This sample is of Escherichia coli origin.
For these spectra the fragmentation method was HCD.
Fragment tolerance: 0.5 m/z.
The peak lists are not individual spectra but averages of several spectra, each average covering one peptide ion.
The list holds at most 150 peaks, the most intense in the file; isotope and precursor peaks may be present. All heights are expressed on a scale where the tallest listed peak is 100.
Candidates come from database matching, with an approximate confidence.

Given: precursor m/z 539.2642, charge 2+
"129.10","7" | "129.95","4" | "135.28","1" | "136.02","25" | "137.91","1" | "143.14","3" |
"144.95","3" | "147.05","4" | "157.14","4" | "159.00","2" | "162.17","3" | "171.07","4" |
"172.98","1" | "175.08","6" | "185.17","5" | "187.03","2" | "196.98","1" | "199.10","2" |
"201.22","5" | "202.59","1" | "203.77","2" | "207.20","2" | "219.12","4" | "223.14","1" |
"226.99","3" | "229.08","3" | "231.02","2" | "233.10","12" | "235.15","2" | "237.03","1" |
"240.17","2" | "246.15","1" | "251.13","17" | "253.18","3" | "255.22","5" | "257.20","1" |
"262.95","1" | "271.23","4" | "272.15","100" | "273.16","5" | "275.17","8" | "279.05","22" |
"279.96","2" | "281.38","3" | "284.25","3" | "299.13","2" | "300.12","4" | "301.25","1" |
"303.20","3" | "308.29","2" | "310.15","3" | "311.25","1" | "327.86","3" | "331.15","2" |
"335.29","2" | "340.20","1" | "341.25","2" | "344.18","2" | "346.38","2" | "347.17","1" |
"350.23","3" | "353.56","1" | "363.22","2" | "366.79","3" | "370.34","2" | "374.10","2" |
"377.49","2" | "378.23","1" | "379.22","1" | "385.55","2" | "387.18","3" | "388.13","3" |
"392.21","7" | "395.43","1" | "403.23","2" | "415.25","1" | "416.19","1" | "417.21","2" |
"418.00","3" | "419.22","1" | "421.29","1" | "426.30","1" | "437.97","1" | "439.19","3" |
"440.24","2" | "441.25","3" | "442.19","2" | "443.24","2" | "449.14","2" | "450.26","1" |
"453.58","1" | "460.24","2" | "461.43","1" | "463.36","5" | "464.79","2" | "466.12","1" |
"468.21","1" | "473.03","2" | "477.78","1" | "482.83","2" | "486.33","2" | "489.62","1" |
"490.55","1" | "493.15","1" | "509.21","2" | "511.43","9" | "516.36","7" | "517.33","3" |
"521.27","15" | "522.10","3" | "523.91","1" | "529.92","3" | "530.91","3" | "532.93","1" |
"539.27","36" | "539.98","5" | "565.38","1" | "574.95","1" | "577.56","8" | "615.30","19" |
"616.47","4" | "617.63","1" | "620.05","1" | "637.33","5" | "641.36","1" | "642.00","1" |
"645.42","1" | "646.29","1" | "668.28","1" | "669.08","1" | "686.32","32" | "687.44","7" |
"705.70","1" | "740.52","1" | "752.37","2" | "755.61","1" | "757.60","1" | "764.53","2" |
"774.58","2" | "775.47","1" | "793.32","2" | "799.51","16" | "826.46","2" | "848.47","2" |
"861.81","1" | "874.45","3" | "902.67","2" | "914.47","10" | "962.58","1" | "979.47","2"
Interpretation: YDIAVEDPR
Match probability: 0.99
Modifications: none
Molecular formula: C47H72N12O17
Share of listed intensity explained: 39%
Order not fixed by the main ion series: V5-E6
Peak annotations: y1 (175.08); y2 (272.15); y3 (387.18); y5 (615.30); y6 (686.32); y7 (799.51); y8 (914.47); b2 (279.05); b3 (392.21); b4 (463.36); y1-H2O (157.14); a2 (251.13); y5 isotope (616.47); y6 isotope (687.44)